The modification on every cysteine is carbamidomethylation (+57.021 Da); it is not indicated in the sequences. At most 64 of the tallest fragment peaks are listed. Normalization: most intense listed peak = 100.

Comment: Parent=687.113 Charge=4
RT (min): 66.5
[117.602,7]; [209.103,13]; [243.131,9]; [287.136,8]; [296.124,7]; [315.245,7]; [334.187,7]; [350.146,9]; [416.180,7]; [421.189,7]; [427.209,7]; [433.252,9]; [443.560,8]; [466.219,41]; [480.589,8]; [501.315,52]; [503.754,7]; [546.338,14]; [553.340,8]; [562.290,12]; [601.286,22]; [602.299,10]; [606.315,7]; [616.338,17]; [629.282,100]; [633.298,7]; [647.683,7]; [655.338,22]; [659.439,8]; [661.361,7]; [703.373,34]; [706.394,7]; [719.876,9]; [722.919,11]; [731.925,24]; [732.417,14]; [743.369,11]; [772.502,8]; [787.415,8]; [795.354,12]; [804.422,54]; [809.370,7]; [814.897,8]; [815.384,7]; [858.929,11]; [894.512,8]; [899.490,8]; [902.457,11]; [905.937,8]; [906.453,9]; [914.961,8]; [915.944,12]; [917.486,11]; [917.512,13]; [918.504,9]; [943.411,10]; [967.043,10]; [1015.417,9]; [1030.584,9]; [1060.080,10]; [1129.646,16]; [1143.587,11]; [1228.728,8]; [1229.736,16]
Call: HAAWYPSEILDPHVVLLTSDNVIR (high)
Modifications: none | Share of listed intensity explained: 59% | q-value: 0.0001 | Source protein: Nuclear pore complex protein Nup88 (NUP88, Q99567) | Position in protein: 175-198 | Taxon: Homo sapiens | Stretches of unproven order: H1-A2, A3-W4, P6-S7, E8-D11, P12-H13, N21-R24
Interpreted peaks:
[117.602,7] (?); [209.103,13] (b2); [243.131,9] (?); [287.136,8] (?); [296.124,7] (?); [315.245,7] (?); [334.187,7] (int PHV); [350.146,9] (int DPH); [416.180,7] (int SDNV); [421.189,7] (int AWY); [427.209,7] (?); [433.252,9] (int PHVV); [443.560,8] (?); [466.219,41] (b4); [480.589,8] (?); [501.315,52] (y4); [503.754,7] (?); [546.338,14] (int PHVVL); [553.340,8] (?); [562.290,12] (?); [601.286,22] (a5); [602.299,10] (?); [606.315,7] (?); [616.338,17] (y5); [629.282,100] (b5); [633.298,7] (b11-H2O^2); [647.683,7] (?); [655.338,22] (?); [659.439,8] (?); [661.361,7] (?); [703.373,34] (y6); [706.394,7] (y19^3); [719.876,9] (?); [722.919,11] (y13-H2O^2); [731.925,24] (y13^2); [732.417,14] (?); [743.369,11] (?); [772.502,8] (?); [787.415,8] (?); [795.354,12] (b7-H2O); [804.422,54] (y7); [809.370,7] (?); [814.897,8] (?); [815.384,7] (?); [858.929,11] (?); [894.512,8] (?); [899.490,8] (y8-H2O); [902.457,11] (?); [905.937,8] (?); [906.453,9] (?); [914.961,8] (b16^2); [915.944,12] (?); [917.486,11] (?); [917.512,13] (y8); [918.504,9] (?); [943.411,10] (?); [967.043,10] (y17^2); [1015.417,9] (?); [1030.584,9] (y9); [1060.080,10] (?); [1129.646,16] (y10); [1143.587,11] (?); [1228.728,8] (y11); [1229.736,16] (?)

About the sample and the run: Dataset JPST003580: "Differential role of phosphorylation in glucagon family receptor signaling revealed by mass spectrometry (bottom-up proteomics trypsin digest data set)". The material is from Homo sapiens. The sample: strain: FreeStyle 293-F; material: cells; treatment: glucagon (1-29); dose: 1 µM; time: 10 min. The peptides result from digestion with trypsin.